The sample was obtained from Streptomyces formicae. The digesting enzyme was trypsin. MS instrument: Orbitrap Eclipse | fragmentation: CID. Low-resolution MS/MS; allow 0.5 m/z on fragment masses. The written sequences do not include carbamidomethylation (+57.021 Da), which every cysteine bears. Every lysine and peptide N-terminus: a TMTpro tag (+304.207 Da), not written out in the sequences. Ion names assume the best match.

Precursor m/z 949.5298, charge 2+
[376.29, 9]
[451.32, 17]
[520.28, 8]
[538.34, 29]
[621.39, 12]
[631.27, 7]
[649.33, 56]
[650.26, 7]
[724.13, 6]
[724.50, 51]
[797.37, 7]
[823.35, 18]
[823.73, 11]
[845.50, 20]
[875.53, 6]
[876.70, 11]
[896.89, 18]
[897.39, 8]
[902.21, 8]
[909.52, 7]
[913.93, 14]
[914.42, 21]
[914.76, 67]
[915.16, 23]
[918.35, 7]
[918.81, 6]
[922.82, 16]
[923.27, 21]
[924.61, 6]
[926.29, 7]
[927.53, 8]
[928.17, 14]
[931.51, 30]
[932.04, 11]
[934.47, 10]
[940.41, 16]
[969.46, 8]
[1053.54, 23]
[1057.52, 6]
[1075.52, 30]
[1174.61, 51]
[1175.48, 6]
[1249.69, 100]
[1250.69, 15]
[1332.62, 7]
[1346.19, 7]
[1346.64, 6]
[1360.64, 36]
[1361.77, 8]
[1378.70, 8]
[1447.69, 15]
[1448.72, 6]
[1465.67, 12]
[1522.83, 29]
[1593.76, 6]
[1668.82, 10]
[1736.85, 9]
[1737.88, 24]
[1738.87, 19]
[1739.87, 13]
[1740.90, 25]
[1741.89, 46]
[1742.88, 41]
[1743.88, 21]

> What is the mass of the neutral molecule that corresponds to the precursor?
The calculation (m/z − 1.00728) × 2 returns 1897.045 Da.

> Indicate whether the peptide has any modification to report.
No, none.

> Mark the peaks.
376.29 = b1; 451.32 = y1; 520.28 = b3; 538.34 = y2; 621.39 = a4; 631.27 = b4-H2O; 649.33 = b4; 650.26 = b4 13C; 724.50 = y3; 823.35 = y4; 845.50 = b6; 934.47 = y5-H2O; 940.41 = p-H2O++; 1053.54 = y6; 1057.52 = b8-H2O; 1075.52 = b8; 1174.61 = b9; 1175.48 = b9 13C; 1249.69 = y8; 1250.69 = y8 13C; 1332.62 = a10; 1360.64 = b10; 1361.77 = b10 13C; 1378.70 = y9; 1447.69 = b11; 1465.67 = y10; 1522.83 = y11

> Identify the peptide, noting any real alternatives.
AGSEPVTEVWSK [near certain, 99%]

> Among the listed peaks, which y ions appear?
y1, y2, y3, y4, y6, y8, y9, y10 and y11.

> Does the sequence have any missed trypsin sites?
No.

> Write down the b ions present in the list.
b1, b3, b4, b6, b8, b9, b10 and b11.